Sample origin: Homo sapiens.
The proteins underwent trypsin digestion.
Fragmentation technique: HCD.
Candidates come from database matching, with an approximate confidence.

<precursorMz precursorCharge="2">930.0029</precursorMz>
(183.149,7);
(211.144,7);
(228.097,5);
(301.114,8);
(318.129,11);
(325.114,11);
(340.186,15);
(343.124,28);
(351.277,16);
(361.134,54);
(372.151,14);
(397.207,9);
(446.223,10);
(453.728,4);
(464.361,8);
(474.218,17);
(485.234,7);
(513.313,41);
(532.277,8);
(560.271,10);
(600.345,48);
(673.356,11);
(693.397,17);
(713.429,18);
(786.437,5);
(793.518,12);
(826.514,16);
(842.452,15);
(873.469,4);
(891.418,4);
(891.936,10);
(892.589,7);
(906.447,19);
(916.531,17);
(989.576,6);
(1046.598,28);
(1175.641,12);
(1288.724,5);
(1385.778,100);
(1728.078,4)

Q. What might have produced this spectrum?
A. [Carbamyl]-TTDIPLEGYLLSPIQR - 90%

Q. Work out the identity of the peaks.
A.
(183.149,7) internal IP-CO;
(211.144,7) internal IP;
(228.097,5) b2-H2O;
(301.114,8) unknown;
(318.129,11) unknown;
(325.114,11) unknown;
(340.186,15) internal PLE;
(343.124,28) b3-H2O;
(351.277,16) unknown;
(361.134,54) b3;
(372.151,14) unknown;
(397.207,9) internal PLEG;
(446.223,10) a4;
(453.728,4) unknown;
(464.361,8) unknown;
(474.218,17) b4;
(485.234,7) unknown;
(513.313,41) y4;
(532.277,8) unknown;
(560.271,10) internal PLEGY;
(600.345,48) y5;
(673.356,11) internal PLEGYL;
(693.397,17) y12++;
(713.429,18) y6;
(786.437,5) unknown;
(793.518,12) unknown;
(826.514,16) y7;
(842.452,15) unknown;
(873.469,4) unknown;
(891.418,4) unknown;
(891.936,10) unknown;
(892.589,7) unknown;
(906.447,19) unknown;
(916.531,17) unknown;
(989.576,6) y8;
(1046.598,28) y9;
(1175.641,12) y10;
(1288.724,5) y11;
(1385.778,100) y12;
(1728.078,4) unknown

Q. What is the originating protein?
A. Phosphatidylinositol 3,4,5-trisphosphate-dependent Rac exchanger 1 protein (PREX1, Q8TCU6), residues 183 to 198.